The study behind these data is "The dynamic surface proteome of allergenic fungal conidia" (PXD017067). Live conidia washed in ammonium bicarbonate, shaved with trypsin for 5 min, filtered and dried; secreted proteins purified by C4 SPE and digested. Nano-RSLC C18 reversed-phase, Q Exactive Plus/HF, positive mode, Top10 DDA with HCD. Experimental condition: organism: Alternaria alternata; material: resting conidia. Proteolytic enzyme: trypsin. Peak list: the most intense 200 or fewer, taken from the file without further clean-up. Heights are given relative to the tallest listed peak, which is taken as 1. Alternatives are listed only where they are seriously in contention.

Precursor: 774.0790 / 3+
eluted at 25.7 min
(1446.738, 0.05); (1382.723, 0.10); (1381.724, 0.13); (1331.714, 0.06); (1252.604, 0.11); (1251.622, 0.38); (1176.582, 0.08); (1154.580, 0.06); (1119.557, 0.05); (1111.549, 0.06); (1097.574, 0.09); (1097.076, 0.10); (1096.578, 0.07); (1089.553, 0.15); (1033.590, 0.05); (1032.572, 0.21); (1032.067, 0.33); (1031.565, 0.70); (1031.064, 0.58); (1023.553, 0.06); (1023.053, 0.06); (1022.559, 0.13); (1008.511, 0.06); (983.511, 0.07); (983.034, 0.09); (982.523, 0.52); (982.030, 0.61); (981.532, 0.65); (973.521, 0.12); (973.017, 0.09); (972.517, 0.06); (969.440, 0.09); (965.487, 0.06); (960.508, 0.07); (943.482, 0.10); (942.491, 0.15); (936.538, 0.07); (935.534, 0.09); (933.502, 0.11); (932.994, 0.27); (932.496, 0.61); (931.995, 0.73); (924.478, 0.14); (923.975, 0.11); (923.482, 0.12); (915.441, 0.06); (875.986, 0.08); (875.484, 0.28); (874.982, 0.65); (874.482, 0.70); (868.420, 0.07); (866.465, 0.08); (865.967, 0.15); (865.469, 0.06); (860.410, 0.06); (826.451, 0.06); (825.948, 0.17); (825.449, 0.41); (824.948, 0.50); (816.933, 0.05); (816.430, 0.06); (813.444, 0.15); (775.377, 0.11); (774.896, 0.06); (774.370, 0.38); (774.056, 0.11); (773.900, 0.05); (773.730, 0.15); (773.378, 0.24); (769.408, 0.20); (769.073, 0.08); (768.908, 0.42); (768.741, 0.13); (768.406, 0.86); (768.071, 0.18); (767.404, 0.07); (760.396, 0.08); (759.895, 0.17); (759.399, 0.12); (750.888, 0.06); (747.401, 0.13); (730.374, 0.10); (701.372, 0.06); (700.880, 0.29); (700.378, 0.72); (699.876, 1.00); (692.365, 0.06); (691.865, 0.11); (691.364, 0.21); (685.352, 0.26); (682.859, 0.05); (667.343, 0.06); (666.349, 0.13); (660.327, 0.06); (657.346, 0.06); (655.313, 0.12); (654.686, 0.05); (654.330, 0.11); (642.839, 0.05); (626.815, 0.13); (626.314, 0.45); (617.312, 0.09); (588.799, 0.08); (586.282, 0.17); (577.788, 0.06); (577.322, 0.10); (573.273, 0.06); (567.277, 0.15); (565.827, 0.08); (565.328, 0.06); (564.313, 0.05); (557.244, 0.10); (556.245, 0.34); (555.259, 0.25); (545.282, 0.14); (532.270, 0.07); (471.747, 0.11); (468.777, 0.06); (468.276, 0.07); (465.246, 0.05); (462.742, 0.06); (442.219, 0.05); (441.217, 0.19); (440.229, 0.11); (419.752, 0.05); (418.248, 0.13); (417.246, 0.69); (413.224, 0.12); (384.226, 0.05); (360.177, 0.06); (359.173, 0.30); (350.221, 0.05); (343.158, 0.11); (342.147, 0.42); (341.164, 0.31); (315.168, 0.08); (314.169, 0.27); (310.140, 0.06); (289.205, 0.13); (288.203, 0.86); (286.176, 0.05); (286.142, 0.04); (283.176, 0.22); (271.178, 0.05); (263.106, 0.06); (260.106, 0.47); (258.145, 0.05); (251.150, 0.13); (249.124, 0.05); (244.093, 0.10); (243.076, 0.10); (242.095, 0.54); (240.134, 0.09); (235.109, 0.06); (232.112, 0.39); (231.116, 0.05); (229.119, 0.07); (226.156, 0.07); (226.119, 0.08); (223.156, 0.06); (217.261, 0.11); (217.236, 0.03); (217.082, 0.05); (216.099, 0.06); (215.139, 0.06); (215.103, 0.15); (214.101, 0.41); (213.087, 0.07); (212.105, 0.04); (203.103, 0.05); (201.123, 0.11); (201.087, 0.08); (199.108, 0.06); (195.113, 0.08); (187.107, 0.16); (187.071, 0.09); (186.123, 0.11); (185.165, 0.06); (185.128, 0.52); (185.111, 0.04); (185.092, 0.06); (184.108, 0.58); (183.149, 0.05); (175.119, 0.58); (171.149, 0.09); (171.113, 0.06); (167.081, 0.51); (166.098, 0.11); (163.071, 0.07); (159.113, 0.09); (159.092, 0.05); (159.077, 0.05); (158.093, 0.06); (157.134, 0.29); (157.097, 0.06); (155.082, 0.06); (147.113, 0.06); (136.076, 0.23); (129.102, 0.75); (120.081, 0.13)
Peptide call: QMVVDVLHPNRANVSKDELR
Chance of being right: 99%
Also possible: -
PTMs: none
Formula: C98H166N32O31S
Calculated mass: 2319.2117 Da
Share of listed intensity explained: 65%
Bonds covered: 14 of 19
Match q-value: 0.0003
Precursor neutral mass: 2319.215 Da
Stretches of unproven order: P9-A12, N13-V14, S15-K16
Matched peaks:
| m/z | ion |
|---|---|
| 175.119 | y1 |
| 288.203 | y2 |
| 417.246 | y3 |
| 532.270 | y4 |
| 747.401 | y6 |
| 960.508 | y8 |
| 699.876 | y12++ |
| 768.406 | y13++ |
| 824.948 | y14++ |
| 874.482 | y15++ |
| 931.995 | y16++ |
| 981.532 | y17++ |
| 654.686 | y17+++ |
| 1031.064 | y18++ |
| 1096.578 | y19++ |
| 260.106 | b2 |
| 359.173 | b3 |
| 573.273 | b5 |
| 158.093 | y1-NH3 |
| 271.178 | y2-NH3 |
| 730.374 | y6-NH3 |
| 943.482 | y8-NH3 |
| 642.839 | y11-NH3++ |
| 1381.724 | y12-NH3 |
| 691.364 | y12-NH3++ |
| 759.399 | y13-H2O++ |
| 759.895 | y13-NH3++ |
| 816.430 | y14-NH3++ |
| 865.469 | y15-H2O++ |
| 865.967 | y15-NH3++ |
| 923.482 | y16-NH3++ |
| 972.517 | y17-H2O++ |
| 973.017 | y17-NH3++ |
| 1022.559 | y18-NH3++ |
| 242.095 | b2-H2O |
| 341.164 | b3-H2O |
| 342.147 | b3-NH3 |
| 440.229 | b4-H2O |
| 441.217 | b4-NH3 |
| 555.259 | b5-H2O |
| 556.245 | b5-NH3 |
| 654.330 | b6-H2O |
| 655.313 | b6-NH3 |
| 767.404 | b7-H2O |
| 1008.511 | b18-NH3++ |
| 232.112 | a2 |
| 768.071 | precursor-H2O+++ |
| 159.113 | internal VS-CO |
| 184.108 | internal PN-CO |
| 187.107 | internal VS |
| 212.105 | internal PN |
| 215.103 | internal VD |
| 223.156 | internal LH-CO |
| 231.116 | internal MV |
| 251.150 | internal LH |
| 314.169 | internal VVD |
| 350.221 | internal VLH |
| 465.246 | internal DVLH |
| 185.111 | internal PN-CO M+1 |
| 289.205 | y2 M+1 |
| 360.177 | b3 M+1 |
| 418.248 | y3 M+1 |
| 442.219 | b4-NH3 M+1 |
| 557.244 | b5-NH3 M+1 |
| 691.865 | y12-NH3++ M+1 |
| 692.365 | y12-NH3++ M+2 |
| 700.378 | y12++ M+1 |
| 700.880 | y12++ M+2 |
| 760.396 | y13-NH3++ M+1 |
| 768.908 | y13++ M+1 |
| 769.408 | y13++ M+2 |
| 816.933 | y14-NH3++ M+1 |
| 825.449 | y14++ M+1 |
| 825.948 | y14++ M+2 |
| 826.451 | y14++ M+3 |
| 866.465 | y15-NH3++ M+1 |
| 874.982 | y15++ M+1 |
| 875.484 | y15++ M+2 |
| 875.986 | y15++ M+3 |
| 932.496 | y16++ M+1 |
| 932.994 | y16++ M+2 |
| 933.502 | y16++ M+3 |
| 973.521 | y17-NH3++ M+1 |
| 982.030 | y17++ M+1 |
| 982.523 | y17++ M+2 |
| 1023.053 | y18-NH3++ M+1 |
| 1023.553 | y18-NH3++ M+2 |
| 1031.565 | y18++ M+1 |
| 1032.067 | y18++ M+2 |
| 1032.572 | y18++ M+3 |
| 1097.076 | y19++ M+1 |
| 1097.574 | y19++ M+2 |
| 1382.723 | y12-NH3 M+1 |